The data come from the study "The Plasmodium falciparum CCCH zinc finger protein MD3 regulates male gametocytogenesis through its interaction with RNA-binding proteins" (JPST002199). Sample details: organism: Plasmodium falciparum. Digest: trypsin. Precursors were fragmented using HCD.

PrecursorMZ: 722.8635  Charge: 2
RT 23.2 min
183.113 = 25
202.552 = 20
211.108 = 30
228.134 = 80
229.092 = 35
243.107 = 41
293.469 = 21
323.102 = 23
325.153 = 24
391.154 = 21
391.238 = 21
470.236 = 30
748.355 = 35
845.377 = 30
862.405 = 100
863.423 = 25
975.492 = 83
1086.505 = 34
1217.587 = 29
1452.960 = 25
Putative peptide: INNQLNNNEMIK
How sure: 90%
Molecular formula: C59H101N19O21S
Calculated mass: 1443.7140 Da
Error: -1.1 ppm
Matched intensity: 78%
Order not fixed by the main ion series: I1-N2, N3-Q4, N7-E9, M10-K12
Identified fragments:
mz,ion
391.24,y3+
748.36,y6+
862.41,y7+
975.49,y8+
1217.59,y10+
228.13,b2+
470.24,b4+
845.38,y7-NH3+
1086.51,y9-NH3+
211.11,b2-NH3+
325.15,b3-NH3+
229.09,int(NN)
243.11,int(NQ)